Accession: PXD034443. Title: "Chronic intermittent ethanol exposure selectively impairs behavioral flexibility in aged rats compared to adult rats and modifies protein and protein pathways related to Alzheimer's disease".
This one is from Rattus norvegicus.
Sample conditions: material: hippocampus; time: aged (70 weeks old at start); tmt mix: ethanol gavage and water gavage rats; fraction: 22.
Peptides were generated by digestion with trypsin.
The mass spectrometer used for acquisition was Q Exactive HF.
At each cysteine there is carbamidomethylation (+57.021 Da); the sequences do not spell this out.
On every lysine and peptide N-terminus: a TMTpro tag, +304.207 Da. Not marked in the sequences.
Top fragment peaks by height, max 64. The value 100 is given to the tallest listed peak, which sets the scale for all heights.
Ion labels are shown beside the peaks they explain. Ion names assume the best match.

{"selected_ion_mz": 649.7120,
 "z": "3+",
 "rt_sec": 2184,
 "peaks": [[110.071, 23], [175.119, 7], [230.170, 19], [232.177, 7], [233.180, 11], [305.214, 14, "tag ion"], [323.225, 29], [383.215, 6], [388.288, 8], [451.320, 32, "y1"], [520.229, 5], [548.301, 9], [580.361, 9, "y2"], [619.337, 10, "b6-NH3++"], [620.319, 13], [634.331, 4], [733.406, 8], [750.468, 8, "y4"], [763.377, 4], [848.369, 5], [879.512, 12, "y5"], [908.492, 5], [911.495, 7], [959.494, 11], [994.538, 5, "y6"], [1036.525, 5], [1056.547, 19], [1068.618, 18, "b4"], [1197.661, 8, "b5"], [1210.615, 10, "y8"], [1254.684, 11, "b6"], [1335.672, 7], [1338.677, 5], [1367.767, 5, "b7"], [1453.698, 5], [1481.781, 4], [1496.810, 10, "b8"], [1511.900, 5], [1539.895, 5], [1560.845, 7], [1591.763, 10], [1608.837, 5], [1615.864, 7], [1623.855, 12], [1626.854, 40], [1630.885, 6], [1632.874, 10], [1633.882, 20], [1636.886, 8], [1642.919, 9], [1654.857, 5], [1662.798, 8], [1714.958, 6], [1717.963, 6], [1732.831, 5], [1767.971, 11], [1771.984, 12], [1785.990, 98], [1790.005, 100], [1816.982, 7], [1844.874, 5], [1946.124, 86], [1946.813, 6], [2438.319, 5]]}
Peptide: KSEDEGIEK
Confidence: 50%
Also possible: KSEDEGLEK (prob. 50%)